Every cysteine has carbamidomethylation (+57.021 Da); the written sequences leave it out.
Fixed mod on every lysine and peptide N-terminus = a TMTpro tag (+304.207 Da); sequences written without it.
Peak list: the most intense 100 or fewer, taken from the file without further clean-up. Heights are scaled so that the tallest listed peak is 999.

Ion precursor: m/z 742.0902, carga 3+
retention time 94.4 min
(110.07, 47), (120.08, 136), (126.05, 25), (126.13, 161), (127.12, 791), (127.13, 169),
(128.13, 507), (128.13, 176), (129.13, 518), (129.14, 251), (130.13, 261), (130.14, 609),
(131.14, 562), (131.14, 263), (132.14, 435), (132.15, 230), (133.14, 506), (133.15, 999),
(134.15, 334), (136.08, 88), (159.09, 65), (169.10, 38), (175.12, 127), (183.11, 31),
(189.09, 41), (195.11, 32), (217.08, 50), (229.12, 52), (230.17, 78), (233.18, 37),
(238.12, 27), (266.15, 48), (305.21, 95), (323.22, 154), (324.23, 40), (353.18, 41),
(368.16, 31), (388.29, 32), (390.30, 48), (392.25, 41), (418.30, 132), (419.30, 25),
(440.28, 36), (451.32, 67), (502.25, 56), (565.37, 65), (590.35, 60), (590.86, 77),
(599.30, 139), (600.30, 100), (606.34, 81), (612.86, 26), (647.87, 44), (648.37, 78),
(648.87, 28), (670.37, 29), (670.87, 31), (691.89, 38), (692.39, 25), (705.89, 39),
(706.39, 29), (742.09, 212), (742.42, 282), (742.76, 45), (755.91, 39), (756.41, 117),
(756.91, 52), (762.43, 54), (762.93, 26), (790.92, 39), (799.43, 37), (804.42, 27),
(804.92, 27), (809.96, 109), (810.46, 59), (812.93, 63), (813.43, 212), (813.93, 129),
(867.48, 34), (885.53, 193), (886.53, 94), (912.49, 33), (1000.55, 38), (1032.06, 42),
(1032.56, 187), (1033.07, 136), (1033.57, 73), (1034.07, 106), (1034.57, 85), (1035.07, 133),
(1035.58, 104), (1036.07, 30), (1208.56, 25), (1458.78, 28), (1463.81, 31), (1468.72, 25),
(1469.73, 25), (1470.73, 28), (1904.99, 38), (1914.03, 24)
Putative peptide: SVN(deam)GKEDAIWNLLR (very strong)
PTMs: deamidation on N3
Molecular formula: C87[13C]14H164N22[15N]4O29
Error: -0.9 ppm
Explained intensity: 69%
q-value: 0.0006
Protein: Lactotransferrin (LTF, P02788)
Protein's organism: Homo sapiens
Precursor neutral mass: 2223.249 Da
Peak labels:
126.13  reporter
127.12  reporter
127.13  reporter
128.13  reporter
128.13  reporter
129.13  reporter
129.14  reporter
130.13  reporter
130.14  reporter
131.14  reporter
131.14  reporter
132.14  reporter
132.15  reporter
133.14  reporter
133.15  reporter
134.15  reporter
159.09  Imm-W
175.12  y(1)+
305.21  whole tag
392.25  b(1)+
606.34  b(3)+
612.86  b(6)++
670.37  b(7)++
670.87  b(7)++ 13C
705.89  b(8)++
706.39  b(8)++ 13C
742.09  p+++
742.42  p+++ 13C
742.76  p+++ 13C2
762.43  b(9)++
762.93  b(9)++ 13C
809.96  y(11)++
810.46  y(11)++ 13C
867.48  y(12)++
885.53  y(7)+
886.53  y(7)+ 13C
912.49  b(11)++
1000.55  y(8)+

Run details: Source species: Homo sapiens. The digesting enzyme was trypsin. Acquired on Orbitrap Exploris 480 with HCD.